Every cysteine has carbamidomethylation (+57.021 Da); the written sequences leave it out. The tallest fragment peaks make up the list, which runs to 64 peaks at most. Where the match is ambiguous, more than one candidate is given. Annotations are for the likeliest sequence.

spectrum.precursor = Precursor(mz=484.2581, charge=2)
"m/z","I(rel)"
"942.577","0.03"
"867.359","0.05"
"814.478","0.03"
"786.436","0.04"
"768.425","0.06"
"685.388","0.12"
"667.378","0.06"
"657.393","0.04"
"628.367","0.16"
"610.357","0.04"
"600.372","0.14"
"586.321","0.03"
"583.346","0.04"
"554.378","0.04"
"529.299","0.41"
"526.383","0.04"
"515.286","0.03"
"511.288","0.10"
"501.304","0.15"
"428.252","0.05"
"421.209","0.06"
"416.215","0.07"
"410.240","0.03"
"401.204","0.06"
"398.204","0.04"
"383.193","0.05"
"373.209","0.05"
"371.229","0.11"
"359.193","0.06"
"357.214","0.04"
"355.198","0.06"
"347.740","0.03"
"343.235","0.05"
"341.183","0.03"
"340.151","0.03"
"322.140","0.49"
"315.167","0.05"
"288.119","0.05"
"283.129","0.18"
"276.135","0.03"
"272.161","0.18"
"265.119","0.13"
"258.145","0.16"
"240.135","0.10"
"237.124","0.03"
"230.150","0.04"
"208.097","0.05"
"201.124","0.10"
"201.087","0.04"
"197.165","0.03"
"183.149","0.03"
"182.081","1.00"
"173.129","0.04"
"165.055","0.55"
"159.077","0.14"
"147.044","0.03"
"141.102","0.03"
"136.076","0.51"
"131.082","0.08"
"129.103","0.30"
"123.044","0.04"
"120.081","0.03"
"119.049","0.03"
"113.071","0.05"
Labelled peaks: 131.082: int(TG-CO); 136.076: imm(Y); 159.077: int(TG); 182.081: y1; 230.150: a2; 240.135: b2-H2O; 258.145: b2; 265.119: y2-H2O; 272.161: int(TGL); 283.129: y2; 288.119: int(ETG); 322.140: y3-H2O; 340.151: y3; 341.183: b3-H2O; 359.193: b3; 371.229: int(TGLV); 398.204: b4-H2O; 401.204: int(ETGL); 416.215: b4; 421.209: y4-H2O; 501.304: a5; 511.288: b5-H2O; 529.299: b5; 600.372: a6; 610.357: b6-H2O; 628.367: b6; 657.393: a7; 667.378: b7-H2O; 685.388: b7; 768.425: b8-H2O; 786.436: b8
Sequence: KETGLVGTY, confident, 99%
PTMs: none | Calculated mass: 966.5022 Da | Precursor mass error: -0.6 ppm | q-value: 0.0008 | Source protein: Mitochondrial-processing peptidase subunit beta (mppb-1, Q23295) | Precursor neutral mass: 966.502 Da

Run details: The material is from Caenorhabditis elegans. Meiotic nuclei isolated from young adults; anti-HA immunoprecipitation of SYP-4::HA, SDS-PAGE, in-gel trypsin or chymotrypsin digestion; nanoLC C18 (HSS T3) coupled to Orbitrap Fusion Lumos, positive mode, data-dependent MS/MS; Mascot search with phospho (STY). Recorded for this sample: strain: syp-4::ha(ie29); gfp::cosa-1(meIs8); genotype: HA-tagged SYP-4, GFP-tagged COSA-1; material: meiotic nuclei from germline; time: young adult (48 hours after L1); medium: peptone-enriched nematode growth medium with E. coli OP50; treatment: bait: anti-HA antibody (SYP-4::HA); extract: anti-HA immunoprecipitation, in-gel digestion. The digest was prepared with chymotrypsin.